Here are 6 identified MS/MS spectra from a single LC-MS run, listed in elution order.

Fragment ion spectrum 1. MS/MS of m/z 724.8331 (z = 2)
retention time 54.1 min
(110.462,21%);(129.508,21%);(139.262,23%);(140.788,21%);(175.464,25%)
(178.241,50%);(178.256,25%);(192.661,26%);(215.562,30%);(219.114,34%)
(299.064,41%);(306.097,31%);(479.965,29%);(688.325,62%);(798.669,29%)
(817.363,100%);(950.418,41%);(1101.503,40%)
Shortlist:
  FAEANVEAGQC[+57.0215]PR [probable, 90%]
Peak assignments:
  219.114 b2
  688.325 y6
  817.363 y7
  1101.503 y10

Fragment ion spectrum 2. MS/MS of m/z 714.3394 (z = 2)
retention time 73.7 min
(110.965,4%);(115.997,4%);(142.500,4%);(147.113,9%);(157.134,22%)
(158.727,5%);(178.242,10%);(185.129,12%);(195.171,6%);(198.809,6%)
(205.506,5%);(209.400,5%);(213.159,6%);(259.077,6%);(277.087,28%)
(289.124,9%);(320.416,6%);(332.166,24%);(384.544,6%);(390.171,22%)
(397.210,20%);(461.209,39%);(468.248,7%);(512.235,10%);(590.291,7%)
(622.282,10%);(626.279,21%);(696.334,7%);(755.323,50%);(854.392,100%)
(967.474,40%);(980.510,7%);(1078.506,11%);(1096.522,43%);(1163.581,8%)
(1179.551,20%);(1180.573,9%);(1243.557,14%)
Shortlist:
  AIM[+15.9949]EIVENDSYK [confident, 99%]
Peak assignments:
  147.113 y1
  157.134 a2
  185.129 b2
  213.159 int(IV)
  259.077 int(M[+15.9949]E-18)
  277.087 int(M[+15.9949]E)
  332.166 b3
  390.171 int(IM[+15.9949]E)
  397.210 y3
  461.209 b4
  512.235 y4
  622.282 y10(2+)
  626.279 y5
  755.323 y6
  854.392 y7
  967.474 y8
  1078.506 y9-18
  1096.522 y9
  1179.551 y10-64
  1243.557 y10

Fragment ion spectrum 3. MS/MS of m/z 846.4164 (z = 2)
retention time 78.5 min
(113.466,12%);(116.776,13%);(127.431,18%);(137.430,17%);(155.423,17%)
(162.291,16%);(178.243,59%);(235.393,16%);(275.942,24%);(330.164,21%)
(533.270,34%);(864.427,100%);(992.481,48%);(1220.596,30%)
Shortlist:
  LESAADIQPAYPSSSR [probable, 90%]
Peak assignments:
  330.164 b3
  533.270 y5
  864.427 y8
  992.481 y9
  1220.596 y11

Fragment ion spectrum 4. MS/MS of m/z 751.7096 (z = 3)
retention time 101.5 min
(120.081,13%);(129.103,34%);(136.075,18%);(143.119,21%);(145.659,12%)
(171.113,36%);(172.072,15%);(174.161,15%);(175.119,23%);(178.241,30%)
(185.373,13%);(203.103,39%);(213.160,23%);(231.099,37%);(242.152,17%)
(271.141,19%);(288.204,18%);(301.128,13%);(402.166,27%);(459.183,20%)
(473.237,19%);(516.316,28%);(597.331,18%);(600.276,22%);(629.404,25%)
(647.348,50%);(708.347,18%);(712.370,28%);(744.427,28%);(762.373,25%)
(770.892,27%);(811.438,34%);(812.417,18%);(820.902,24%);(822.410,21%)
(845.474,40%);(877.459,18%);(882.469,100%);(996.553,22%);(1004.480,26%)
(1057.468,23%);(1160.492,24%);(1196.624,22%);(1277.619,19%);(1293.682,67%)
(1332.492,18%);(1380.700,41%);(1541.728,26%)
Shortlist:
  TEGNVLVC[+57.0215]SPSNIAVDHLAEK [probable, 90%]
Peak assignments:
  129.103 y1-18
  203.103 a2
  231.099 b2
  271.141 int(GNV)
  402.166 b4
  597.331 y5
  647.348 y12(2+)
  712.370 y6
  762.373 y14-17(2+)
  811.438 y7
  882.469 y8
  1196.624 y11
  1293.682 y12
  1380.700 y13

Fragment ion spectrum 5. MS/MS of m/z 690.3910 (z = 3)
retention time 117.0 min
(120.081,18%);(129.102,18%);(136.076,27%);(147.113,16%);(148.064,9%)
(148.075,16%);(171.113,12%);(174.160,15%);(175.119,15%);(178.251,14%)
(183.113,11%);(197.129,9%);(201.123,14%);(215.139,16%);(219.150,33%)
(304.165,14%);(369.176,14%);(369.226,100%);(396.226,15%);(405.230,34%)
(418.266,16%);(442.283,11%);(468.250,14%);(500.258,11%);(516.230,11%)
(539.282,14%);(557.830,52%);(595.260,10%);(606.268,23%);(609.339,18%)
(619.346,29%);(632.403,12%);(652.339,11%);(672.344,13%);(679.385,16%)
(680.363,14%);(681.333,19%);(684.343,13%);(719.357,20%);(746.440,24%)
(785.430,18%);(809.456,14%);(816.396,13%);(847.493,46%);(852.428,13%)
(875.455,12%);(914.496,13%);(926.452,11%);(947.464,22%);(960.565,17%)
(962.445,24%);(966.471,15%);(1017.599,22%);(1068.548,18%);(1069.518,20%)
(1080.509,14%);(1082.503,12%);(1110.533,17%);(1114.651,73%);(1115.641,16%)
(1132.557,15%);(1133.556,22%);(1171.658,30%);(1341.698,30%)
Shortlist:
  QSIGVAAVTAGPGLTNTITAVK [probable, 90%]
Peak assignments:
  129.102 y1-18
  147.113 y1
  201.123 y4-17(2+)
  369.176 b4-17
  418.266 y4
  468.250 b5-17
  539.282 b6-17
  557.830 y11(2+)
  609.339 b7-18
  632.403 y6
  746.440 y7
  809.456 b9-18
  847.493 y8
  960.565 y9
  1017.599 y10
  1114.651 y11
  1171.658 y12

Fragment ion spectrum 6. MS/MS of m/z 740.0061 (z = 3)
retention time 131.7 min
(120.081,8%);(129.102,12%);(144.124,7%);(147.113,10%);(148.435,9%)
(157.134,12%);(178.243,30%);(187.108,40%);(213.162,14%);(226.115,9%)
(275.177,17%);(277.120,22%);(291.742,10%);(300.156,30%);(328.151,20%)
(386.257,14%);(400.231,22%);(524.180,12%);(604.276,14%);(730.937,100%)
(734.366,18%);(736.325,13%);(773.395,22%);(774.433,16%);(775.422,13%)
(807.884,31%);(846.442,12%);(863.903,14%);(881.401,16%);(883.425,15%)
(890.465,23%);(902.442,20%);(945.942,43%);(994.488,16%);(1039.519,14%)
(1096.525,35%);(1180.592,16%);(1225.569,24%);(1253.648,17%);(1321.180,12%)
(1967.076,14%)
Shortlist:
  [+42.0106]-ADVFEFELEGHESQASPQR [probable, 90%]
Peak assignments:
  120.081 immonium F
  300.156 a3
  328.151 b3
  400.231 y3
  604.276 y11-18(2+)
  773.395 y7
  807.884 y14(2+)
  863.903 y15-17(2+)
  902.442 y8
  945.942 y16(2+)
  1096.525 y10
  1225.569 y11

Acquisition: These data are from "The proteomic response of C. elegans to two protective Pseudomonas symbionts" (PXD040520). In terms of species, the sample is from Caenorhabditis elegans. Sample conditions: material: whole body; genotype: wild type; treatment: Escherichia coli OP50 (control); time: 12 h post L4 (young adult); medium: peptone-free medium plates. Proteolysis was carried out with trypsin. Spectra were acquired by HCD fragmentation; the instrument was Orbitrap Fusion Lumos.